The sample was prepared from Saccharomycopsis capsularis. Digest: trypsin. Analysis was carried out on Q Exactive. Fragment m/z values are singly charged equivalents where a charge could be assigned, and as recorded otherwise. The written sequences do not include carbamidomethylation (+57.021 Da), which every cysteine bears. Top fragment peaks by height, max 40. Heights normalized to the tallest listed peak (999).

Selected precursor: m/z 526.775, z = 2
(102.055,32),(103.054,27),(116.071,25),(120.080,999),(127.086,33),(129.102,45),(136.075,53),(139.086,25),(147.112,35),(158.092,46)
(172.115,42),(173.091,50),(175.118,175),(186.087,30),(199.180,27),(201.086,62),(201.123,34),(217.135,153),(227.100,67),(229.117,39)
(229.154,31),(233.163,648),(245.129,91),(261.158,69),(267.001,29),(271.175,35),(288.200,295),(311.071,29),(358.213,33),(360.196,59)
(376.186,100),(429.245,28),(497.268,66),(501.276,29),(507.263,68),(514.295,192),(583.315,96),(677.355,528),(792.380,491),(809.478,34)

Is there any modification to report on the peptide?
No.

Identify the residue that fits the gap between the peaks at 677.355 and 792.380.
The peaks are 115.025 apart, matching aspartate (D) with residue mass 115.027.

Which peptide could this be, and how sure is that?
FLDYPEIR (98%)

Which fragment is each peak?
y1 = 175.118; y2 = 288.200; y4 = 514.295; y5 = 677.355; y6 = 792.380; b2 = 261.158; b3 = 376.186; y1-17 = 158.092; y2-17 = 271.175; y4-17 = 497.268; a2 = 233.163; int(LD-28) = 201.123; int(PE) = 227.100; int(LD) = 229.117; immonium E = 102.055; immonium F = 120.080; immonium Y = 136.075

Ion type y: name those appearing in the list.
y1, y2, y4, y5 and y6.